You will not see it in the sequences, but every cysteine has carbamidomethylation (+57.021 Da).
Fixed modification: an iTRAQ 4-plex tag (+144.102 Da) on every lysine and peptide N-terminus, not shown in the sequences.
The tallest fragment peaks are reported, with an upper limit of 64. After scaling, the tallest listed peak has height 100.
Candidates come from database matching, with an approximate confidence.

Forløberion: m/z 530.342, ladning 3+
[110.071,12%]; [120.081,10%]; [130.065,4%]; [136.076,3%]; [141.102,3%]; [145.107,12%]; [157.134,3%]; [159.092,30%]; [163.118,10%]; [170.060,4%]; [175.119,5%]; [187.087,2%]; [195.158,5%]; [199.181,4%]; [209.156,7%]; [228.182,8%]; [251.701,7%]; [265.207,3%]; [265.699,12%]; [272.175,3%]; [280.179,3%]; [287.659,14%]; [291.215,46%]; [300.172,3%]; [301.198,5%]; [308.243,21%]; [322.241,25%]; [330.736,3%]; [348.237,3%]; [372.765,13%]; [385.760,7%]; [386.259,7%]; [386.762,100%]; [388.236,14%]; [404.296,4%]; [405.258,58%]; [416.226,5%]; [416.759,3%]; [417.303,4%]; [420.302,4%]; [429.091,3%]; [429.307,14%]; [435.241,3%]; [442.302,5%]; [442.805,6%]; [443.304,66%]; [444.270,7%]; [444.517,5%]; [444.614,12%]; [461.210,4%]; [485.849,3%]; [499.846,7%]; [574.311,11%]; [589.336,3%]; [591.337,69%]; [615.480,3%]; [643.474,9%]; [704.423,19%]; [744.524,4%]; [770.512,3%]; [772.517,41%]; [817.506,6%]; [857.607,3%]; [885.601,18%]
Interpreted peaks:
291.215	y1 +K
405.258	y2 +N
591.337	y3 +W
704.423	y4 +L
817.506	y5 +L
417.303	b1 +K
209.156	b1(2+)
265.699	b2(2+) +L
643.474	b3 +L
322.241	b3(2+)
772.517	b4 +E
386.762	b4(2+)
885.601	b5 +L
443.304	b5(2+)
499.846	b6(2+) +L
388.236	y2-17
574.311	y3-17
287.659	y3-17(2+)
615.480	a3
744.524	a4
857.607	a5
272.175	LW-28 internal
300.172	LW internal
159.092	immonium W
145.107	intact tag
Sequence: KLLELLWNK
Probability correct: 0.99
Formula: C68[13C]9H129N16[15N]3O16
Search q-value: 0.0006
Organism: Homo sapiens
Residues the ladder does not order: none

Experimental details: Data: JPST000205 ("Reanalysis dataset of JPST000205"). The sample material stems from Homo sapiens. Recorded for this sample: strain: HCT116; material: cells; health: colorectal cancer; itraq mix: metastatic clone (116, 117) vs non-metastatic parent clone (114, 115). Cleavage enzyme: trypsin. These spectra were measured on LTQ Orbitrap Velos.